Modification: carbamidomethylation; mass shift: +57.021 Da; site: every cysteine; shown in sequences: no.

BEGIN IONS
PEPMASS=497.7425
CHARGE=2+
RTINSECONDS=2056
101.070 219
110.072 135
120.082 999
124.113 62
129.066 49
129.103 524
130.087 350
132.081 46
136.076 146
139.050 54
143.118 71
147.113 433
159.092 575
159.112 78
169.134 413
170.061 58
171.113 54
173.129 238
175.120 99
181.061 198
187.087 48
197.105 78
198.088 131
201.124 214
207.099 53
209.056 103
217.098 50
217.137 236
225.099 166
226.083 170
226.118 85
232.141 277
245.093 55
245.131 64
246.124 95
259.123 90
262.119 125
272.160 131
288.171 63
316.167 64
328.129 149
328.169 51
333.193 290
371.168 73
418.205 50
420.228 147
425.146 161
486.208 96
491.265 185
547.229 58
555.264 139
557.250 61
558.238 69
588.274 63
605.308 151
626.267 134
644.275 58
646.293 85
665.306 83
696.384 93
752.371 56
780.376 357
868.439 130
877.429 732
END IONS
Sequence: QNFNASWK (near certain)
Elemental formula: C45H63N13O13; Monoisotopic mass: 993.4668 Da; Precursor mass error: +3.6 ppm; Bonds covered: 6 of 7; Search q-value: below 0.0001; Residues whose order the peaks leave open: Q1-N2
Identified fragments:
* 147.113 = y1 +K
* 333.193 = y2 +W
* 420.228 = y3 +S
* 491.265 = y4 +A
* 605.308 = y5 +N
* 752.371 = y6 +F
* 129.103 = y1-H2O
* 130.087 = y1-NH3
* 316.167 = y2-NH3
* 588.274 = y5-NH3
* 225.099 = b2-H2O
* 226.083 = b2-NH3
* 486.208 = b4-H2O
* 557.250 = b5-H2O
* 558.238 = b5-NH3
* 644.275 = b6-H2O
* 101.070 = a1
* 120.082 = immonium F
* 159.092 = immonium W
Another precursor seems to contribute: LMTVAVPPQHADGR, charge 3, m/z 497.93; its peaks: y1 175.120, y2 232.141, b2 245.131, y4 418.205, y5 555.264, y7 780.376, y8 877.429

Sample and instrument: The sample: material: cell pellet. The digest was prepared with trypsin. Instrument = Q Exactive.